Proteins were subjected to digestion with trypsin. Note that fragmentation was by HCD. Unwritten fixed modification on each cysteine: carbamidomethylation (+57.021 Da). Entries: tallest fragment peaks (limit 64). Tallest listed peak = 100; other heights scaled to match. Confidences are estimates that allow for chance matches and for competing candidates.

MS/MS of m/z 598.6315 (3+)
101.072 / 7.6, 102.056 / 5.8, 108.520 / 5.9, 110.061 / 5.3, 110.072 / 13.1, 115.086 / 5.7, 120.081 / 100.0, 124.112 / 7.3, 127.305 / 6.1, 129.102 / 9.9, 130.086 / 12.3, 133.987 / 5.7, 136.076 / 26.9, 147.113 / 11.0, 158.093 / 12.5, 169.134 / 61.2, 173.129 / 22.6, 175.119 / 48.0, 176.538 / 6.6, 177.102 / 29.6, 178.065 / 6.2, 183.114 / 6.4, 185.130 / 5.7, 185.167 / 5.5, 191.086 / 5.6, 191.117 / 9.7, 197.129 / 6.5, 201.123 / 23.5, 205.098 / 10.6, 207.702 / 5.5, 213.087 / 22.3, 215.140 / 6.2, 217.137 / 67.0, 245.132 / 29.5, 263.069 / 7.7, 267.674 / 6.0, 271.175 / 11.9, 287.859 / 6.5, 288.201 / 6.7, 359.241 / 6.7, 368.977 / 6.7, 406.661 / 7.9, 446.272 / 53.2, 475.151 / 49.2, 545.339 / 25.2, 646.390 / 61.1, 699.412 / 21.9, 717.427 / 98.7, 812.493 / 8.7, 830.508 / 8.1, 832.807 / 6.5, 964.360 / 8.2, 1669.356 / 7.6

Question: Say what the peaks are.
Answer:
175.12  y1 +R
288.20  y2 +L
359.24  y3 +A
446.27  y4 +S
545.34  y5 +V
646.39  y6 +T
717.43  y7 +A
830.51  y8 +L
245.13  b2 +IM
964.36  b9
158.09  y1-NH3
271.18  y2-NH3
699.41  y7-H2O
812.49  y8-H2O
217.14  a2
173.13  internal-TV-CO
183.11  internal-TV-H2O
185.13  internal-LA
201.12  internal-TV
213.09  internal-PD
263.07  internal-DM(+15.99)
475.15  internal-PDM(+15.99)D

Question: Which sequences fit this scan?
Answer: IMASSPDM(+15.99)DLATVSALR (confidence 0.98)

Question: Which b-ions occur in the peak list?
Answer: b2 and b9.

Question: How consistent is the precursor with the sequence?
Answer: m/z calculated: 598.6306. Resulting error: +1.5 ppm.

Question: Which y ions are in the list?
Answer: y1, y2, y3, y4, y5, y6, y7 and y8.

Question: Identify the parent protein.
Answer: Pyrroline-5-carboxylate reductase 1, mitochondrial (PYCR1, P32322), residues 30 to 46.